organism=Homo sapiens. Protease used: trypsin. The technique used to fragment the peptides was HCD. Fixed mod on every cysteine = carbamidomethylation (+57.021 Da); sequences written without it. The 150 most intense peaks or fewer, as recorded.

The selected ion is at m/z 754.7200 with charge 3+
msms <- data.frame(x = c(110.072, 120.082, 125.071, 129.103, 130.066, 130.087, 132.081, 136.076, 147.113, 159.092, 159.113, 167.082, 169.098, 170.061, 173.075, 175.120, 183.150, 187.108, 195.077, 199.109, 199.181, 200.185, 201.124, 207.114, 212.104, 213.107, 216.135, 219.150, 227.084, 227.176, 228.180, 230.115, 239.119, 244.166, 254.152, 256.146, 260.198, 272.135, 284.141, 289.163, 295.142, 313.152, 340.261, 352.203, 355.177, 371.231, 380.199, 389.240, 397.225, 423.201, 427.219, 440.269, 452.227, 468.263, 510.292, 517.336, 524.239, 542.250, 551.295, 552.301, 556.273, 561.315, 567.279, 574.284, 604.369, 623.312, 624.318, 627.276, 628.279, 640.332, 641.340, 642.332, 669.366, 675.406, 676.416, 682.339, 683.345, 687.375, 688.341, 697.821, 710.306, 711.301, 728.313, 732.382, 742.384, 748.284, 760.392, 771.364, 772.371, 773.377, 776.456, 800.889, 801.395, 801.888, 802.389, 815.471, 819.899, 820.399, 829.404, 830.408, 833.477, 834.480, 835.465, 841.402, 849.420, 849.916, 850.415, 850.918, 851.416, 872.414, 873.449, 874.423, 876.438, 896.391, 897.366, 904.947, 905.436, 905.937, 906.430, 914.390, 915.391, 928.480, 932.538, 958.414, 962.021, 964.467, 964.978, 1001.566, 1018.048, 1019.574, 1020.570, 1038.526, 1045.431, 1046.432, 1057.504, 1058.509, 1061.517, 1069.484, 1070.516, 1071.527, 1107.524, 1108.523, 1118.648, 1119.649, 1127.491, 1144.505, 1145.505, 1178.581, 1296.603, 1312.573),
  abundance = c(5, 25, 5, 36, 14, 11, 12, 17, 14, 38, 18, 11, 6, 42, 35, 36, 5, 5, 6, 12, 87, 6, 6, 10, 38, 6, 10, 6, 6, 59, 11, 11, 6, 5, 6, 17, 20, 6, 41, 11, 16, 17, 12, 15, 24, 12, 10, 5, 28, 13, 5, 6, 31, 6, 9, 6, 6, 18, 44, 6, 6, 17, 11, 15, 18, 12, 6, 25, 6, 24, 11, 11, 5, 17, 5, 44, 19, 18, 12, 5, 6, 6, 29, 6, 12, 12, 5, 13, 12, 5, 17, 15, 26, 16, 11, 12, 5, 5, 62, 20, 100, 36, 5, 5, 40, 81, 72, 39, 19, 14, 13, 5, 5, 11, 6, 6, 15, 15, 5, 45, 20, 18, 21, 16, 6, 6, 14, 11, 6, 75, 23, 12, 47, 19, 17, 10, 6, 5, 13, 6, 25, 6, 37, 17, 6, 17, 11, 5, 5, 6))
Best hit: WPLDTDADMVVSVGTASKELK
P(correct): 0.99
Modifications: none | Chemical formula: C99H160N24O34S | From protein: Protein-arginine deiminase type-1 (PADI1, Q9ULC6) | Organism: Homo sapiens | Measured neutral mass: 2261.138 Da | Residues whose order the peaks leave open: D4-D8
Matched peaks:
129.103  y1-H2O+
130.087  y1-NH3+
147.113  y1+
159.092  imm W
212.104  internal-GTA-H2O
213.107  internal-GTA-H2O isotope
230.115  internal-GTA
256.146  a2+
260.198  y2+
284.141  b2+
371.231  y3-H2O+
389.240  y3+
397.225  b3+
427.219  internal-PLDT
510.292  y10++
517.336  y4+
542.250  internal-PLDTD
604.369  y5+
675.406  y6+
676.416  y6+ isotope
776.456  y7+
815.471  y8-H2O+
833.477  y8+
834.480  y8+ isotope
896.391  b8-H2O+
914.390  b8+
915.391  b8+ isotope
932.538  y9+
1001.566  y10-H2O+
1019.574  y10+
1020.570  y10+ isotope
1038.526  y20++
1045.431  b9+
1046.432  b9+ isotope
1118.648  y11+
1119.649  y11+ isotope
1144.505  b10+
1145.505  b10+ isotope
1312.573  b12-H2O+